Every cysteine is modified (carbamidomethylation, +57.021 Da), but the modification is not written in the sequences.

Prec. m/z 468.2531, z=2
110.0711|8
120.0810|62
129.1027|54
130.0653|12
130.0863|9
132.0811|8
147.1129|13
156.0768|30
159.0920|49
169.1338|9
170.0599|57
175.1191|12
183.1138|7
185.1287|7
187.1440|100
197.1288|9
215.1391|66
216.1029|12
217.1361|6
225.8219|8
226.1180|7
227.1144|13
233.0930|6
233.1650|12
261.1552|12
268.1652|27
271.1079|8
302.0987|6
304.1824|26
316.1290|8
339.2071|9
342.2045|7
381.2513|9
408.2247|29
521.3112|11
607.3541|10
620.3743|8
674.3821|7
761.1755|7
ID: WEVLFNK
How sure: 0.99
Other contenders: none
Molecular formula: C46H66N10O11
Error: +0.4 ppm
Explained intensity: 34%
Bond coverage: 5 of 6
Measured neutral mass: 934.492 Da
Fragment assignments: 120.0810: immonium F | 129.1027: y1-H2O | 130.0863: y1-NH3 | 147.1129: y1 | 159.0920: immonium W | 261.1552: y2 | 316.1290: b2 | 342.2045: int. EVL | 408.2247: y3 | 521.3112: y4 | 620.3743: y5

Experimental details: Organism(s): Solanum lycopersicum. Proteomes of tomato Micro-Tom wild type and gh3 mutant stamens are compared. Stamens from 10 mm buds were sampled under normal conditions and after 5 days of heat stress. The design tests genotype and heat effects. Experimental condition: strain: Micro-Tom; material: stamens from 10 mm floral buds. Cleaved with trypsin. MS used: Q Exactive.